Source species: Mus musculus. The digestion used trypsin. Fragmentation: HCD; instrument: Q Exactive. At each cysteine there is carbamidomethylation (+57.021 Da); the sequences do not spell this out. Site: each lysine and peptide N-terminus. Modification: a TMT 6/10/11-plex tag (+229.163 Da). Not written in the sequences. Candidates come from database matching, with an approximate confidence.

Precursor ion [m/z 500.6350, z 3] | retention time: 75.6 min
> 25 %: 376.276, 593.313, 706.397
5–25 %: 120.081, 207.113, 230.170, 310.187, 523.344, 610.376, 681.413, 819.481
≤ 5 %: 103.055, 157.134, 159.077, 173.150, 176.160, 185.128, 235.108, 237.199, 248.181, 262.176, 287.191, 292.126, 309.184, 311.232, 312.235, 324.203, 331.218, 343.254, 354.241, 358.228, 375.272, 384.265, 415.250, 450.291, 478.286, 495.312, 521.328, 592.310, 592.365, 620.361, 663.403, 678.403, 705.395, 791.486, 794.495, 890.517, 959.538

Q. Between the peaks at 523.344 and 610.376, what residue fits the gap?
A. Difference 87.032, in line with serine (S) (residue mass 87.032).

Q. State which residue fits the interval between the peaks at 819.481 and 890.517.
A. The peaks are 71.036 apart, matching alanine (A) with residue mass 71.037.

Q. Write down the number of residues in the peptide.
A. It contains 9 residues.

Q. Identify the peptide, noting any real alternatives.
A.
1. TFDILASFK (prob. 99%)

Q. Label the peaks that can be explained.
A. y1 +K 376.276 | y2 +F 523.344 | y2²⁺ 262.176 | y3 +S 610.376 | y4 +A 681.413 | y5 +L 794.495 | b1 +T 331.218 | b2 +F 478.286 | b3 +D 593.313 | b4 +I 706.397 | b5 +L 819.481 | b6 +A 890.517 | y3-H2O 592.365 | y4-H2O 663.403 | b7-H2O 959.538 | a2 450.291 | a4 678.403 | a5 791.486 | int(LA-CO) 157.134 | int(AS) 159.077 | int(LA) 185.128 | int(SF-CO) 207.113 | int(SF) 235.108 | F immonium 120.081 | tag ion 230.170

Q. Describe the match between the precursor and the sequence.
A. m/z (calc) = 500.6340; error = +2.0 ppm.